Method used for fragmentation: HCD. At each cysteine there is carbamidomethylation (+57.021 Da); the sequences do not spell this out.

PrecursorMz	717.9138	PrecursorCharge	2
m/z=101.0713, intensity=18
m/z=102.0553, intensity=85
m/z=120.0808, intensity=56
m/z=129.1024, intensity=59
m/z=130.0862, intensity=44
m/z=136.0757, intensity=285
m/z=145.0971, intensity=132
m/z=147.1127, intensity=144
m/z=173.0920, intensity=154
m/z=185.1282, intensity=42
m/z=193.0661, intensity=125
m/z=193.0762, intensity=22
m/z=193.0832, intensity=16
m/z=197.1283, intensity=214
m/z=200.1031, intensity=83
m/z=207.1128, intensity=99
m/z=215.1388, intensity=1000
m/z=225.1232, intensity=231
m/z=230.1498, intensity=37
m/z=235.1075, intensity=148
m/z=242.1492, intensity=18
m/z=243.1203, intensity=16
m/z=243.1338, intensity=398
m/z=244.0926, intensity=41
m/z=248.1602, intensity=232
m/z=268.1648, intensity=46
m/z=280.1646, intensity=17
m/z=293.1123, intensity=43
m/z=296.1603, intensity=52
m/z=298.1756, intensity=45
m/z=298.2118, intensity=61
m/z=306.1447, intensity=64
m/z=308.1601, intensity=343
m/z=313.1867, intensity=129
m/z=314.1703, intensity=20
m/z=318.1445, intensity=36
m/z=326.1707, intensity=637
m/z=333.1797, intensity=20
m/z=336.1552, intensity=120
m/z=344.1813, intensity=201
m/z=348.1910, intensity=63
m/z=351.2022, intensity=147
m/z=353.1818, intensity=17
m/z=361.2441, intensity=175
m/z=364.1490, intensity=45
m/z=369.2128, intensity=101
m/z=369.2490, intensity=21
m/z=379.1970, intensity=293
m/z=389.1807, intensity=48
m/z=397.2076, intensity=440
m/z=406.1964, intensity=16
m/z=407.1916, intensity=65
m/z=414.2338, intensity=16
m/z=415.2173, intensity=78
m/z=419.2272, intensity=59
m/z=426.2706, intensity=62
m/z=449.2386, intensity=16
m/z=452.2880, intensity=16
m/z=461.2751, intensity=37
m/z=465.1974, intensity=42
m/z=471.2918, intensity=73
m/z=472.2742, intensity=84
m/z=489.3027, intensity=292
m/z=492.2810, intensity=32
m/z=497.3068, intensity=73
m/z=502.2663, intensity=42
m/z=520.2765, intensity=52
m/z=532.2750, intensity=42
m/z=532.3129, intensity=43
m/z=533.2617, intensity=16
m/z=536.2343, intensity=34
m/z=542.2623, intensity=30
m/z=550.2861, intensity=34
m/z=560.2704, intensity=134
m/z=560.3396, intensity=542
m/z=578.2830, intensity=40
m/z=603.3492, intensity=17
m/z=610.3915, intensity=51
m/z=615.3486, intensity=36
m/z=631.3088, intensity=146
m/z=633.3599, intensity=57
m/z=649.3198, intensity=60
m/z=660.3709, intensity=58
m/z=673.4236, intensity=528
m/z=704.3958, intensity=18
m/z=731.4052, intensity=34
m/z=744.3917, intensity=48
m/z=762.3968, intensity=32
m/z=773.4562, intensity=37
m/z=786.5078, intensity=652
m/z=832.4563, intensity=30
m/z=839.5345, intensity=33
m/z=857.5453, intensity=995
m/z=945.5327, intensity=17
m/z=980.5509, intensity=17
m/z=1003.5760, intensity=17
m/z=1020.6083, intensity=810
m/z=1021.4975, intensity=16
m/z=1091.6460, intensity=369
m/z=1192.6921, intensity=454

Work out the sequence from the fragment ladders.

The precursor, m/z 717.9138 with charge state 2+, has neutral mass 1433.813 Da.

y series from the C-terminal end, starting value H2O + H+ (19.018):
y1 147.1127: +128.0949 = K
y2 248.1602: +101.0475 = T
y3 361.2441: +113.0839 = L/I
y4 489.3027: +128.0586 = Q
y5 560.3396: +71.0369 = A
y6 673.4236: +113.0840 = L/I
y7 786.5078: +113.0842 = L/I
y8 857.5453: +71.0375 = A
y9 1020.6083: +163.0630 = Y
y10 1091.6460: +71.0377 = A
y11 1192.6921: +101.0461 = T
Going from the last y ion to the whole peptide (MH+): 242.13 = possibly E + L/I, or K + N (order not shown)

From a start of one proton (1.007), the b ions read from the N-terminal end:
b2 243.1338: +242.1265 = possibly E + L/I, or K + N (order not shown)
b3 344.1813: +101.0475 = T
b4 415.2173: +71.0360 = A
b5 578.2830: +163.0657 = Y
b6 649.3198: +71.0368 = A
b7 762.3968: +113.0770 = L/I

These singly charged ions give only part of the sequence: <242.1265>TAYALLAQLTK. Read L as L or I.

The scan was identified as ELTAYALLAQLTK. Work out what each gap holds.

The gap of 242.1265 is EL, calculated 242.127.
The peptide's calculated mass is 1433.813 Da.

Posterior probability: 99%
Fragment ions: 215.1388 a(2), 857.5453 y(8), 1020.6083 y(9), 786.5078 y(7), 326.1707 b(3)-H2O, 560.3396 y(5), 673.4236 y(6), 1192.6921 y(11), 397.2076 b(4)-H2O, 243.1338 b(2), 1091.6460 y(10), 489.3027 y(4), 136.0757 imm. Y, 248.1602 y(2), 225.1232 b(2)-H2O, 344.1813 b(3), 361.2441 y(3), 173.0920 int. TA, 235.1075 int. AY, 631.3088 b(6)-H2O, 147.1127 y(1), 560.2704 b(5)-H2O, 145.0971 int. TA-CO, 313.1867 int. LAQ, 336.1552 int. TAY, 207.1128 int. AY-CO, 102.0553 a(1), 472.2742 y(4)-NH3, 200.1031 int. AQ, 415.2173 b(4), 471.2918 y(4)-H2O, 407.1916 int. TAYA, 306.1447 int. AYA, 348.1910 int. YAL, 426.2706 int. LLAQ, 298.2118 int. ALL, 649.3198 b(6), 129.1024 y(1)-H2O, 419.2272 int. AYAL, 744.3917 b(7)-H2O, 130.0862 y(1)-NH3, 185.1282 int. AL, 578.2830 b(5), 461.2751 int. YALL, 230.1498 y(2)-H2O, 318.1445 int. TAY-H2O, 550.2861 a(5), 839.5345 y(8)-H2O, 762.3968 b(7), 369.2490 int. ALLA, 101.0713 imm. Q, 242.1492 int. QL, 1003.5760 y(9)-NH3, 414.2338 int. AQLT, 449.2386 int. LTAY